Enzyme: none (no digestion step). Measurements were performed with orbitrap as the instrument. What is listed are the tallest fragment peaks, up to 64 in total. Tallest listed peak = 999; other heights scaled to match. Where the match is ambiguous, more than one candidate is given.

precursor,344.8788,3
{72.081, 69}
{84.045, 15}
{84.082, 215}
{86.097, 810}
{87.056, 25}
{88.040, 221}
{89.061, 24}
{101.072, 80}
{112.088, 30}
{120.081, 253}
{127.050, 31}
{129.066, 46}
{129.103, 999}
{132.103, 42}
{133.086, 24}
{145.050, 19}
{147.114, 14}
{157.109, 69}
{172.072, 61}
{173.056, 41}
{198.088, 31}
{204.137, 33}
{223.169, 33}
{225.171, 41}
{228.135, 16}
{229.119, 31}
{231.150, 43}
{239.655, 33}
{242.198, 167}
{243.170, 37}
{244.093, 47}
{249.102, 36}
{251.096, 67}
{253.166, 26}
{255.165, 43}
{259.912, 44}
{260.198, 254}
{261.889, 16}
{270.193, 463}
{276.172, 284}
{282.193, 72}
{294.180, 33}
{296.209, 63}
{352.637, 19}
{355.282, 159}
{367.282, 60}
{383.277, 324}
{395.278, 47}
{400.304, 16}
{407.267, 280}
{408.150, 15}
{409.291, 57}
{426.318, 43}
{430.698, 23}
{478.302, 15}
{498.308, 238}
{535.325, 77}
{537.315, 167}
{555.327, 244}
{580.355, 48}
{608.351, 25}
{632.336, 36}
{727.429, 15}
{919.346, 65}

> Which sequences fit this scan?
RLLDGAFKL (99%)

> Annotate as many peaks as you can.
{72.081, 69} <n/a>
{84.045, 15} <n/a>
{84.082, 215} <imm(K-NH3)>
{86.097, 810} <imm(L/I)>
{87.056, 25} <n/a>
{88.040, 221} <imm(D)>
{89.061, 24} <n/a>
{101.072, 80} <int(GA-CO)>
{112.088, 30} <imm(R-NH3)>
{120.081, 253} <imm(F)>
{127.050, 31} <n/a>
{129.066, 46} <int(GA)>
{129.103, 999} <n/a>
{132.103, 42} <y1>
{133.086, 24} <n/a>
{145.050, 19} <n/a>
{147.114, 14} <n/a>
{157.109, 69} <n/a>
{172.072, 61} <n/a>
{173.056, 41} <int(DG)>
{198.088, 31} <n/a>
{204.137, 33} <y3^2>
{223.169, 33} <n/a>
{225.171, 41} <n/a>
{228.135, 16} <n/a>
{229.119, 31} <int(LD)>
{231.150, 43} <n/a>
{239.655, 33} <y4^2>
{242.198, 167} <a2>
{243.170, 37} <y2-NH3>
{244.093, 47} <int(DGA)>
{249.102, 36} <n/a>
{251.096, 67} <n/a>
{253.166, 26} <b2-NH3>
{255.165, 43} <n/a>
{259.912, 44} <n/a>
{260.198, 254} <y2>
{261.889, 16} <n/a>
{270.193, 463} <b2>
{276.172, 284} <int(FK)>
{282.193, 72} <n/a>
{294.180, 33} <n/a>
{296.209, 63} <n/a>
{352.637, 19} <n/a>
{355.282, 159} <a3>
{367.282, 60} <n/a>
{383.277, 324} <b3>
{395.278, 47} <n/a>
{400.304, 16} <n/a>
{407.267, 280} <y3>
{408.150, 15} <n/a>
{409.291, 57} <n/a>
{426.318, 43} <n/a>
{430.698, 23} <n/a>
{478.302, 15} <y4>
{498.308, 238} <b4>
{535.325, 77} <y5>
{537.315, 167} <b5-H2O>
{555.327, 244} <b5>
{580.355, 48} <n/a>
{608.351, 25} <b6-H2O>
{632.336, 36} <y6-H2O>
{727.429, 15} <n/a>
{919.346, 65} <n/a>

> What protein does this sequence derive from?
CLIP-associating protein 1 (CLASP1, Q7Z460), residues 367 to 375.